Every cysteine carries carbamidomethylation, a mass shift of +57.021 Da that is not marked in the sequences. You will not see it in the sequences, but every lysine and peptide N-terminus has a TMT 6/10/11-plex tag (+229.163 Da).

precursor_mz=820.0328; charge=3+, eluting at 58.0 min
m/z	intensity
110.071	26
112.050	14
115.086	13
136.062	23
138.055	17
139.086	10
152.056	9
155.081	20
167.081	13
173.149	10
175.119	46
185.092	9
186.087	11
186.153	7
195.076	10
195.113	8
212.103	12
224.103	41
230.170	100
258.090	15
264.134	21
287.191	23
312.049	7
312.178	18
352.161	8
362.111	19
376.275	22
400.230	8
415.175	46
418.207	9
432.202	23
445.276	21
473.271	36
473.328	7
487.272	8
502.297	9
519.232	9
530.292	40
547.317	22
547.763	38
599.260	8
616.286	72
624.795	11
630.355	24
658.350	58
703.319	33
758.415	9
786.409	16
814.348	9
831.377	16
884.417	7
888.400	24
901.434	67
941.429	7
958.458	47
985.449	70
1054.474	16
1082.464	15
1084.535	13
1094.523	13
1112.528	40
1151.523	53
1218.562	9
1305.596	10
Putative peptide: GWGQQDGPGPPS[+79.9663]PGQSPSPCR
Confidence: 0.99
Not ruled out: -
PTMs: phosphorylation on S12
Elemental formula: C98[13C]4H154N30[15N]O36PS
Theoretical neutral mass: 2457.0736 Da
Precursor error: +1.2 ppm
Intensity explained: 75%
Taxon: Homo sapiens
Measured neutral mass: 2457.077 Da
Residues the ladder does not order: P8-G9, P10-S12, P19-C20
Assigned peaks:
110.071	26	?
112.050	14	?
115.086	13	?
136.062	23	?
138.055	17	?
139.086	10	?
152.056	9	?
155.081	20	int(GP)
167.081	13	int(SP-H2O)
173.149	10	?
175.119	46	y1
185.092	9	int(SP)
186.087	11	int(GQ)
186.153	7	?
195.076	10	?
195.113	8	int(PP)
212.103	12	int(GPG)
224.103	41	?
230.170	100	tag ion
258.090	15	int(PC)
264.134	21	?
287.191	23	b1
312.049	7	?
312.178	18	?
352.161	8	y6 2+
362.111	19	int(PPS[+79.9663])
376.275	22	?
400.230	8	?
415.175	46	y3-NH3
418.207	9	?
432.202	23	y3
445.276	21	a2
473.271	36	b2
473.328	7	?
487.272	8	?
502.297	9	a3
519.232	9	y4
530.292	40	b3
547.317	22	?
547.763	38	?
599.260	8	y5-NH3
616.286	72	y5
624.795	11	y12-H3PO4 2+
630.355	24	a4
658.350	58	b4
703.319	33	y6
758.415	9	a5
786.409	16	b5
814.348	9	precursor-NH3 3+
831.377	16	y7
884.417	7	b6-NH3
888.400	24	y8
901.434	67	b6
941.429	7	b7-NH3
958.458	47	b7
985.449	70	y9
1054.474	16	y10-H3PO4
1082.464	15	?
1084.535	13	a9
1094.523	13	b9-H2O
1112.528	40	b9
1151.523	53	y11-H3PO4
1218.562	9	?
1305.596	10	y13-H3PO4

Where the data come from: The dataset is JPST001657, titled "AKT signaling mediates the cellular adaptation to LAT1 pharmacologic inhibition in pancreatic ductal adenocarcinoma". The sample derives from Homo sapiens. Cell lysates digested, labelled with tandem mass tags, phosphopeptides enriched by immobilized metal affinity chromatography (stepwise elution fractions); LC-MS/MS on a Q Exactive with MS2-based TMT quantitation. The proteins had been digested by trypsin. What were the spectra measured on? Q Exactive.